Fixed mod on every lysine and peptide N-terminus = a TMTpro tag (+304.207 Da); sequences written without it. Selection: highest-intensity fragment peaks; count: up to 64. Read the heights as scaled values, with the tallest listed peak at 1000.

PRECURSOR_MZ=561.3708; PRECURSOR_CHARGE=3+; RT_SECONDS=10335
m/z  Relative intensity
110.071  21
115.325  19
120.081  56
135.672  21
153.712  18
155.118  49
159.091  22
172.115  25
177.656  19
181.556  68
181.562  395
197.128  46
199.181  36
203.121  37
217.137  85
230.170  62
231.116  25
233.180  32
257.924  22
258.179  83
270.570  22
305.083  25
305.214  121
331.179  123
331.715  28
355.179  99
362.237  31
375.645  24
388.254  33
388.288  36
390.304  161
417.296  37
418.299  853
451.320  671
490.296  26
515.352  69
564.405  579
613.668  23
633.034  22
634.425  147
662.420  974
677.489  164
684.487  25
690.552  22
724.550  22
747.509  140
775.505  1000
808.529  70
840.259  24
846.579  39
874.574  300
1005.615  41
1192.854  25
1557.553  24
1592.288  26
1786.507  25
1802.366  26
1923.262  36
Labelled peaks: 120.081 = immonium F, 203.121 = internal-VM-CO, 231.116 = internal-VM, 305.214 = tag ion, 390.304 = a1, 418.299 = b1, 451.320 = y1, 515.352 = b2, 564.405 = y2, 634.425 = a3, 662.420 = b3, 677.489 = y3, 747.509 = a4, 775.505 = b4, 808.529 = y4, 846.579 = a5, 874.574 = b5, 1005.615 = b6
Sequences that fit:
#1 LPFLVMIIK [99%]
PTMs: only the fixed ones
Elemental formula: C70[13C]14H142N12[15N]4O16S
Calculated monoisotopic mass: 1681.0862 Da
Precursor error: +2.6 ppm
Bonds covered: 8 of 8
Species: Homo sapiens
Neutral mass: 1681.091 Da

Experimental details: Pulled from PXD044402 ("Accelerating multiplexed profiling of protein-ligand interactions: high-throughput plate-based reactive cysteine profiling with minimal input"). Organism: Homo sapiens. Recorded for this sample: strain: HEK293T; material: cell lysate; extract: DBIA-labelled cysteine peptides, streptavidin enrichment. The digest was prepared with trypsin. For these measurements the instrument was Orbitrap Eclipse and fragmentation was done by HCD.